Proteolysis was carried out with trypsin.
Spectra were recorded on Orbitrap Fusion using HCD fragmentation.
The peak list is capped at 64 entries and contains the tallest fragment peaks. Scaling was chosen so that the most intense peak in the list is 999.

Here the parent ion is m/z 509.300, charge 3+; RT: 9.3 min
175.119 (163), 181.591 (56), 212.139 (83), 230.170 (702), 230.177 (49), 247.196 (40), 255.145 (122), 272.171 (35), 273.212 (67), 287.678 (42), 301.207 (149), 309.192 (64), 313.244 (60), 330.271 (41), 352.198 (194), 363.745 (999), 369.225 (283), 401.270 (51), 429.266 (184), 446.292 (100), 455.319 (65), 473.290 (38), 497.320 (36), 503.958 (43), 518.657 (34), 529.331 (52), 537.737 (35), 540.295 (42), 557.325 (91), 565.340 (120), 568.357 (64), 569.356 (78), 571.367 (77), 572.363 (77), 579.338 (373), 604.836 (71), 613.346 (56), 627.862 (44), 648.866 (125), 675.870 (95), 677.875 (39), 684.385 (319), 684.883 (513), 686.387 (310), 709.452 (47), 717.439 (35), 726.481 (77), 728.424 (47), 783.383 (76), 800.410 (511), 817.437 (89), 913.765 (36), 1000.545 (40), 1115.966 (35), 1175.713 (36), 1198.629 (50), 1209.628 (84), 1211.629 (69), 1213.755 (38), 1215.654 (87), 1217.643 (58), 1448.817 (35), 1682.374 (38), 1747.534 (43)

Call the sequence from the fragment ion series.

The precursor's neutral mass is 1524.878 Da, given m/z 509.300 and charge 3+.

y series from the C-terminal end, starting value H2O + H+ (19.018):
y1 175.119: +156.101 = R
y2 272.171: +97.052 = P
y3 369.225: +97.054 = P
y4 726.481: +357.256 = K(+229.16)
Intact peptide (MH+) less the final y ion: 799.40 = a gap, not read here

With a proton (1.007) as the starting point, the b ladder from the N-terminus reads:
b1 301.207: +300.200 = A with the terminal +229.16
b2 429.266: +128.059 = Q
b3 557.325: +128.059 = Q
b5 800.410: +243.085 = a gap that fits D + Q, or E + N, or G + W (order open)

So far the sequence reads [+229.1629]-AQQ[243.085]K[+229.1629]PPR, with masses in place of the unread parts.

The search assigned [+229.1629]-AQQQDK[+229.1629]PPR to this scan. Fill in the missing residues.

- QD: calculated 243.086, observed 243.085
Total: 1524.878 Da calculated, 1524.878 Da from the precursor.

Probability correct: 0.99
What each peak is: 175.119: y1 | 230.170: whole tag | 255.145: y2-17 | 272.171: y2 | 273.212: a1 | 301.207: b1 | 352.198: y3-17 | 363.745: y4^2 | 369.225: y3 | 401.270: a2 | 429.266: b2 | 455.319: internal K[+229.1629]P | 473.290: internal DK[+229.1629] | 529.331: a3 | 540.295: b3-17 | 557.325: b3 | 579.338: b6^2 | 604.836: y8-17^2 | 613.346: y8^2 | 627.862: b7^2 | 709.452: y4-17 | 726.481: y4 | 783.383: b5-17 | 800.410: b5